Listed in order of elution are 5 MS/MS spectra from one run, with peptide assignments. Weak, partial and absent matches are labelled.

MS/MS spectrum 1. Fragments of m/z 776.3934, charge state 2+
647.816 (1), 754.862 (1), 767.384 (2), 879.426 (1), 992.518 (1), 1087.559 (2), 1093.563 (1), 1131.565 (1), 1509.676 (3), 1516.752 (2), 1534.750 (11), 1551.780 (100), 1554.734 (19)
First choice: TGVSNTLENEFKGR, probability 90%
PTMs: none | Formula: C65H106N20O24
Ion assignments:
647.816 1 y11++
754.862 1 ?
767.384 2 precursor-H2O++
879.426 1 y7
992.518 1 y8
1087.559 2 ?
1093.563 1 y9
1131.565 1 ?
1509.676 3 ?
1516.752 2 ?
1534.750 11 ?
1551.780 100 precursor
1554.734 19 ?

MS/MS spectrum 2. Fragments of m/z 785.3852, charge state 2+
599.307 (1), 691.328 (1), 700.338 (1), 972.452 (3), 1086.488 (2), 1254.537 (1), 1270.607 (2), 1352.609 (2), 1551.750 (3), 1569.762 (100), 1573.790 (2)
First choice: AVEALDHC[Carbamidomethyl]VEEVAK, probability 90%
PTMs: carbamidomethylation on C8 | Formula: C66H108N18O24S
Ion assignments:
599.307 1 b6
691.328 1 y12-H2O++
700.338 1 y12++
972.452 3 ?
1086.488 2 y9
1254.537 1 ?
1270.607 2 y11
1352.609 2 b12
1551.750 3 ?
1569.762 100 precursor
1573.790 2 ?

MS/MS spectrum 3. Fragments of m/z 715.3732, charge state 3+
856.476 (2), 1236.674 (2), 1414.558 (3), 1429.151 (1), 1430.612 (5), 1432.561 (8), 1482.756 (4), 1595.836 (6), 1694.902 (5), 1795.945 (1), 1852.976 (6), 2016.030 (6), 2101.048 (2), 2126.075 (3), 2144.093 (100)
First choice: GAYGTVIMDSRHPDTLLAAR, probability 90%
PTMs: none | Formula: C92H150N28O29S
Ion assignments:
856.476 2 y8
1236.674 2 y11
1414.558 3 ?
1429.151 1 ?
1430.612 5 ?
1432.561 8 ?
1482.756 4 y13
1595.836 6 y14
1694.902 5 y15
1795.945 1 y16
1852.976 6 y17
2016.030 6 y18
2101.048 2 ?
2126.075 3 ?
2144.093 100 precursor

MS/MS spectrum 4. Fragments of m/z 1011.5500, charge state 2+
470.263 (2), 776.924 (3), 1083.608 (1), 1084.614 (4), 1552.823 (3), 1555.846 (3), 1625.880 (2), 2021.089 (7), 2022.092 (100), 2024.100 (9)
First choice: GVELAPGESVPMVGVVEKPK, probability 60%
Ion assignments:
470.263 2 b5
776.924 3 y15++
1083.608 1 y10
1084.614 4 ?
1552.823 3 y15
1555.846 3 ?
1625.880 2 ?
2021.089 7 ?
2022.092 100 precursor
2024.100 9 ?

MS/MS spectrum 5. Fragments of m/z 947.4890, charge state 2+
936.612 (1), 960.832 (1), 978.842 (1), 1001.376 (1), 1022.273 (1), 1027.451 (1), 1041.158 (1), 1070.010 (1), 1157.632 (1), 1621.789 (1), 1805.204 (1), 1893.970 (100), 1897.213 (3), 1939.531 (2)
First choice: DAGFQAFADKVLDAAVAGK, probability 60%
Ion assignments:
936.612 1 ?
960.832 1 ?
978.842 1 ?
1001.376 1 ?
1022.273 1 ?
1027.451 1 ?
1041.158 1 ?
1070.010 1 ?
1157.632 1 y12
1621.789 1 ?
1805.204 1 ?
1893.970 100 precursor
1897.213 3 ?
1939.531 2 ?

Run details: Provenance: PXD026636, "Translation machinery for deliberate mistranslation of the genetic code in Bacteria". Derived from Escherichia coli. Peptides were produced with trypsin as the protease. Instrument used: timsTOF Pro.